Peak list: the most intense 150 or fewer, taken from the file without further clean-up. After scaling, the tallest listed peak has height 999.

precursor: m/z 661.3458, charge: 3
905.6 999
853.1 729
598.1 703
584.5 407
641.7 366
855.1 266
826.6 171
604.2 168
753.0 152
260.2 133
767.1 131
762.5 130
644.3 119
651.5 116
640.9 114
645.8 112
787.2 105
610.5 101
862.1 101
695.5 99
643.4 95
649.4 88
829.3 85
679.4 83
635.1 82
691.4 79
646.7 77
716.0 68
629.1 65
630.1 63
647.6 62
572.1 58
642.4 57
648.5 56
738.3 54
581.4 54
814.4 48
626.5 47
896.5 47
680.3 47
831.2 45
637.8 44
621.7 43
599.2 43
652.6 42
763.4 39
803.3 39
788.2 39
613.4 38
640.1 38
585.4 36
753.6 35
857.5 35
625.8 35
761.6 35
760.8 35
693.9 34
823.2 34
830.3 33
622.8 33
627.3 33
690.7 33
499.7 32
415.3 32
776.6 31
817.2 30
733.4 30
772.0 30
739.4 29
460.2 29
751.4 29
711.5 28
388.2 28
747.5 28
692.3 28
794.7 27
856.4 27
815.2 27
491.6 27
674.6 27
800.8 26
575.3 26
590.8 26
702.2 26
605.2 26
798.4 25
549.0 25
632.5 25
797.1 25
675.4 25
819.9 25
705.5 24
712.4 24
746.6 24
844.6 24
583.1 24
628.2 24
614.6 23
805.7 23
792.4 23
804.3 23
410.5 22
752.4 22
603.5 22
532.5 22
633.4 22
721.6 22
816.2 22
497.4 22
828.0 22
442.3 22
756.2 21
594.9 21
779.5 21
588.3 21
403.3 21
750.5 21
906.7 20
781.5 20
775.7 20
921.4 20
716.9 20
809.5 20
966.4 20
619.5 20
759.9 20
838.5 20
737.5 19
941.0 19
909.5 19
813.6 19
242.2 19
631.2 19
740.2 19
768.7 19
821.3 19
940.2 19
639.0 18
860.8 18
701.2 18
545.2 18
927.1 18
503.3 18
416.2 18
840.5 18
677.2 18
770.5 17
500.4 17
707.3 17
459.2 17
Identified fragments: 260.2: y2, 695.5: y12²⁺, 753.0: y13²⁺, 826.6: y14²⁺, 855.1: y15²⁺, 905.6: y16²⁺, 604.2: y16³⁺, 598.1: b11²⁺, 862.1: b16²⁺, 853.1: b16-H2O²⁺, 645.8: y11²⁺ or b12-H2O²⁺
Candidate: TATGFDVEYPLIGDKDLK
Confidence: firm
Alternative assignments: n/a
Molecular formula: C90H140N20O30
Monoisotopic mass: 1981.0044 Da
Share of listed intensity explained: 39%
Bonds covered: 7 of 17
Measured neutral mass: 1981.016 Da
Residues whose order the peaks leave open: T1-A2, V7-L11, I12-D16, L17-K18

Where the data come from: The protein sample was treated with trypsin for digestion. Mass spectrometer LTQ Orbitrap, fragmentation CID. Fragment masses are of low resolution, good to about 0.5 m/z.